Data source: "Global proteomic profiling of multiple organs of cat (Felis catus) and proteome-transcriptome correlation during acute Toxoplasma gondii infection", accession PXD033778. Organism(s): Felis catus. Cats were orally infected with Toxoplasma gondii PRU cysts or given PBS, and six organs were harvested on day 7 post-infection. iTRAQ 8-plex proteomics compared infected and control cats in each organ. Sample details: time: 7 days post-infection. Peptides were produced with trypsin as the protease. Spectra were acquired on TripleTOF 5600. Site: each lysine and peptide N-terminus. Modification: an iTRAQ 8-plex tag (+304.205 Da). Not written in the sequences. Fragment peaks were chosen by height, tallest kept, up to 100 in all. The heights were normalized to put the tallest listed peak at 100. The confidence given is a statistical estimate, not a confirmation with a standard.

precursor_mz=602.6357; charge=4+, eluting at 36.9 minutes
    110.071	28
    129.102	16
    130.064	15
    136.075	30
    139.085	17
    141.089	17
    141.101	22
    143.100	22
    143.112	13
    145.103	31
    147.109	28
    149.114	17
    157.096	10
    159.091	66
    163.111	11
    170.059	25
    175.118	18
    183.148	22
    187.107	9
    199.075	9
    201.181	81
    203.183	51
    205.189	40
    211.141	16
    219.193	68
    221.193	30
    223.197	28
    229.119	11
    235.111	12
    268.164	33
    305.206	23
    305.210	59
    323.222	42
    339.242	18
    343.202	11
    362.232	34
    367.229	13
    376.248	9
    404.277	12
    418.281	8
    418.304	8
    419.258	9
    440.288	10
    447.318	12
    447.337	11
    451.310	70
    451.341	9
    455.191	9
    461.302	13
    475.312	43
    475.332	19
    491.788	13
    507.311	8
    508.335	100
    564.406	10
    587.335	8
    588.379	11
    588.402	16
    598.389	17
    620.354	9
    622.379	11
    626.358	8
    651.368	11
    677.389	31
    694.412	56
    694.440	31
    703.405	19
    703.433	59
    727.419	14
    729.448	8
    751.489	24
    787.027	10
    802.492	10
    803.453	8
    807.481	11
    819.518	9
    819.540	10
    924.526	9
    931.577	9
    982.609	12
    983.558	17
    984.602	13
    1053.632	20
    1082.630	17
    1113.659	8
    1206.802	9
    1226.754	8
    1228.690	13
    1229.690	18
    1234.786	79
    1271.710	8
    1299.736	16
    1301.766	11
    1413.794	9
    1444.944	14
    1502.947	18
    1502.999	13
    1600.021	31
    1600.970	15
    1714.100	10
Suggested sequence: GLIDVKPLGVIWGK
P(correct): 0.99
Alternatives: none in contention
Modified residues: only the fixed ones
Chemical formula: C93[13C]21H191N26[15N]3O26
Monoisotopic mass: 2406.5131 Da
Error: +0.3 ppm
Intensity explained: 35%
Residues whose order the peaks leave open: P7-L8, V10-I11
Annotation: 451.310 (y1), 508.335 (y2), 694.412 (y3), 362.232 (b1), 475.312 (b2), 588.402 (b3), 703.433 (b4), 802.492 (b5), 1234.786 (b6), 1444.944 (b8), 751.489 (b9++), 1714.100 (b11), 677.389 (y3-NH3), 447.318 (a2), 1206.802 (a6), 598.389 (precursor-NH3++++), 268.164 (int PLG), 367.229 (int PLGV), 159.091 (immonium W), 305.210 (cleaved tag)